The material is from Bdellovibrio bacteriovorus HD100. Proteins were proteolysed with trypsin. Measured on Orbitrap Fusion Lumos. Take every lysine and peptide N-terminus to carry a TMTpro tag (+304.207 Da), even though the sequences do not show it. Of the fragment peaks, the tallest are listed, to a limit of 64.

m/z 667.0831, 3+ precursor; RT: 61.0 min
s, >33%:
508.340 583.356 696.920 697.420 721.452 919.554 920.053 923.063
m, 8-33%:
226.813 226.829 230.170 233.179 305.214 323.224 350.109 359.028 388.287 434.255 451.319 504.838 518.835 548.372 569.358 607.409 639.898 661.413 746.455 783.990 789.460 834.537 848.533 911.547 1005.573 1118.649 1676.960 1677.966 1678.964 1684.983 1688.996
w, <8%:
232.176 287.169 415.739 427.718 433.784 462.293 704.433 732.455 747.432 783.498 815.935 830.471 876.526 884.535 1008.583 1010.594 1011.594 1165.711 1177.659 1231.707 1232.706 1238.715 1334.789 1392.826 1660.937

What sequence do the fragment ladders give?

From precursor m/z 667.0831 and charge 3+, the neutral mass comes to 1998.227 Da.

The y ions, taken from the C-terminus, build up from water plus a proton (19.018):
y1 451.319: +432.301 = K(+304.21)
y2 508.340: +57.021 = G
y3 607.409: +99.069 = V
y4 721.452: +114.043 = N
y5 834.537: +113.085 = L/I
Last y -> MH+ (whole peptide): 1164.70 = a gap that this step does not resolve

b-ion series, N-terminus onward, starting at 1.007 (a proton):
b1 434.255: +433.248 = E with the terminal +304.21
b 1165.711: +731.456 = a gap that this step does not resolve
b 1392.826: +227.115 = a mass that would fit L/I + N, or Q + V
Remainder from the last b ion to MH+ minus water: 588.40 = a mass that would fit K(+304.21) + R

What the steps support is E<731.456>LNVGK; they leave the rest open. L stands for leucine or isoleucine, which have the same mass.

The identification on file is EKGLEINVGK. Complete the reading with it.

The gap of 731.456 is K[TMTpro]GLE, calculated 731.450.
Whole peptide: calculated 1998.230 Da, measured 1998.227.

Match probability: 0.99
Peaks accounted for: 305.214 (intact tag), 433.784 (b2++), 434.255 (b1+), 451.319 (y1+), 462.293 (b3++), 508.340 (y2+), 518.835 (b4++), 583.356 (b5++), 607.409 (y3+), 639.898 (b6++), 661.413 (precursor-NH3+++), 696.920 (b7++), 697.420 (b7++ 13C), 721.452 (y4+), 732.455 (internal-KGLE), 746.455 (b8++), 783.498 (y9++), 834.537 (y5+), 1165.711 (b5+), 1392.826 (b7+)